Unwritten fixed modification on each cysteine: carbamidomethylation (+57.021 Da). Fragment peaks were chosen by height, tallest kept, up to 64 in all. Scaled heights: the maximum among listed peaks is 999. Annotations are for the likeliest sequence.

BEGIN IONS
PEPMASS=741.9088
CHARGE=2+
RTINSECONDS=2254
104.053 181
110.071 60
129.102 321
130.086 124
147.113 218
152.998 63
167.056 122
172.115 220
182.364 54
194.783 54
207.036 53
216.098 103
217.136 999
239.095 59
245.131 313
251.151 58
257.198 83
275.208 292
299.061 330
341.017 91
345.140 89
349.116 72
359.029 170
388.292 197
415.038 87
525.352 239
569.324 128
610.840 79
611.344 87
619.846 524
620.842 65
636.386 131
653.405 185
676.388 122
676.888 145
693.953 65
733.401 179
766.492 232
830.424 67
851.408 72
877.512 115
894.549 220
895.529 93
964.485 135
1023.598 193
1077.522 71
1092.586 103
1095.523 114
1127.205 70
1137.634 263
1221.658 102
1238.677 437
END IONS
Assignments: [(147.113, "y1"), (275.208, "y2"), (388.292, "y3"), (525.352, "y4"), (653.405, "y5"), (766.492, "y6"), (894.549, "y7"), (1023.598, "y8"), (1137.634, "y9"), (569.324, "y9 2+"), (1238.677, "y10"), (619.846, "y10 2+"), (676.388, "y11 2+"), (245.131, "b2"), (1095.523, "b9"), (129.102, "y1-H2O"), (130.086, "y1-NH3"), (257.198, "y2-H2O"), (636.386, "y5-NH3"), (877.512, "y7-NH3"), (1221.658, "y10-NH3"), (610.840, "y10-H2O 2+"), (611.344, "y10-NH3 2+"), (1077.522, "b9-H2O"), (217.136, "a2"), (733.401, "prec-NH3 2+"), (216.098, "int(TN)"), (251.151, "int(HL)"), (345.140, "int(TNE)"), (104.053, "Imm-M"), (110.071, "Imm-H"), (676.888, "y11 2+ iso1")]
ID: MLTNEQLQHLKK, probability 99%
Monoisotopic mass: 1481.8024 Da
Share of listed intensity explained: 76%
Cleavages seen: 11 of 11
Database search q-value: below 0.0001
Source protein: Zinc finger DksA/TraR C4-type domain-containing protein (BATR1942_13230, A0ABN3ZFH5)
Position in protein: 1-12
Protein's organism: Bacillus atrophaeus
Residues the ladder does not order: none

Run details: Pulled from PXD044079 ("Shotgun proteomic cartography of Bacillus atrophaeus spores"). organism=Bacillus atrophaeus ATCC 9372. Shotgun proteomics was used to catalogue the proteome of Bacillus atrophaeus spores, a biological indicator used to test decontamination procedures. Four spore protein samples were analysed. Experimental condition: strain: ATCC 9372; material: spores; extract: SDS-PAGE single band, trypsin digest. Digestion: trypsin. Mass spectrometer used: Q Exactive HF.